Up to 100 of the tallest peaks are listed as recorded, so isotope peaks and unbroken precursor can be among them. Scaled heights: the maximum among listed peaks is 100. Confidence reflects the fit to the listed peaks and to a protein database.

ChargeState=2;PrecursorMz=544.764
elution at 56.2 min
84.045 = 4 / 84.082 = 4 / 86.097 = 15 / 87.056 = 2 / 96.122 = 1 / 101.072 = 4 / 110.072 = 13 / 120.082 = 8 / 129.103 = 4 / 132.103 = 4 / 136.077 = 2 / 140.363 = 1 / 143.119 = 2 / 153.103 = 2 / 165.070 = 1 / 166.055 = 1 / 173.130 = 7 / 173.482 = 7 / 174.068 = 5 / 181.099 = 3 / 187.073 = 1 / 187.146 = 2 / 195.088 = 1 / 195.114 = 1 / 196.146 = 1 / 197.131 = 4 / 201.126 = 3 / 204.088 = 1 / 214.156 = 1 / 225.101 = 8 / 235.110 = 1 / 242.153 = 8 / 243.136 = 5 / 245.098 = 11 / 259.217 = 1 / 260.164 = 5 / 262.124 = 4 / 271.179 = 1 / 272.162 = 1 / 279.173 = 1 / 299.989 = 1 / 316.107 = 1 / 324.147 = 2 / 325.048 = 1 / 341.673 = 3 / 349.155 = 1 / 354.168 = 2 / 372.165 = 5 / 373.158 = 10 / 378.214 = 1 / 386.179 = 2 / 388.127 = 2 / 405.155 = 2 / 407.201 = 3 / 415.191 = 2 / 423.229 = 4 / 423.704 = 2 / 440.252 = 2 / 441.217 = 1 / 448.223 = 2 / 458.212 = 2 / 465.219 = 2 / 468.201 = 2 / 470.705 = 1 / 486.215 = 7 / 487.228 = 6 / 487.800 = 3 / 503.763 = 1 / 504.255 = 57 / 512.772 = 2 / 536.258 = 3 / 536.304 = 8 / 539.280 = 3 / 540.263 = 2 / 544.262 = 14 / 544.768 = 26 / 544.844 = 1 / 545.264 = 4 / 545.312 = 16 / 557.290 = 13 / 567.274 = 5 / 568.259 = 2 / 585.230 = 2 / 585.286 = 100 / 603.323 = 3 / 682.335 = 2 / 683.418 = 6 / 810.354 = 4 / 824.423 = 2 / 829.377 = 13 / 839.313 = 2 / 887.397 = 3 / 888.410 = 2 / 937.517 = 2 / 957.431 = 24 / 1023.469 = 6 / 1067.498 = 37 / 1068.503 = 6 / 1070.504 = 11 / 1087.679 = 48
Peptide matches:
1. HSFNVPM[Oxidation]QL, 99%
PTMs: oxidation on M7
Share of listed intensity explained: 60%
Bonds covered: 7 of 8
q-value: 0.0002
Neutral mass: 1087.513 Da
Peak identities:
84.045: Q-NH3 immonium
86.097: L/I immonium
87.056: N immonium
101.072: Q immonium
110.072: H immonium
120.082: F immonium
132.103: y1
197.131: internal VP
225.101: b2
235.110: internal SF
242.153: y2-H2O
243.136: y2-NH3
245.098: internal PM[Oxidation]
260.164: y2
341.673: b6++
349.155: internal SFN
372.165: b3
373.158: internal PM[Oxidation]Q
407.201: y3
415.191: b7++
440.252: y4-CH4SO
448.223: internal SFNV
458.212: internal NVPM[Oxidation]
468.201: b4-H2O
470.705: b8-NH3++
486.215: b4
487.228: y4-NH3
504.255: y4
512.772: prec-CH4SO++
536.258: prec-NH3++
544.768: prec++
545.264: prec++ iso1
557.290: a5
567.274: b5-H2O
568.259: b5-NH3
585.286: b5
603.323: y5
682.335: b6
829.377: b7
957.431: b8

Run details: Sampled organism(s): Homo sapiens. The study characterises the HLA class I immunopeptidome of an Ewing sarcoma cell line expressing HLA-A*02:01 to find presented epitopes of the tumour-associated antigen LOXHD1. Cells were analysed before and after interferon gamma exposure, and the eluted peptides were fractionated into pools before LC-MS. Sample conditions: run type: fraction series; strain: SK-N-MC expressing HLA-A*02:01; material: cells; health: Ewing sarcoma; treatment: untreated; extract: HLA class I peptides (bb7.2 immunoprecipitation); fraction: 4. Digestion protocol: none (no protease). What were the spectra measured on? Orbitrap Fusion.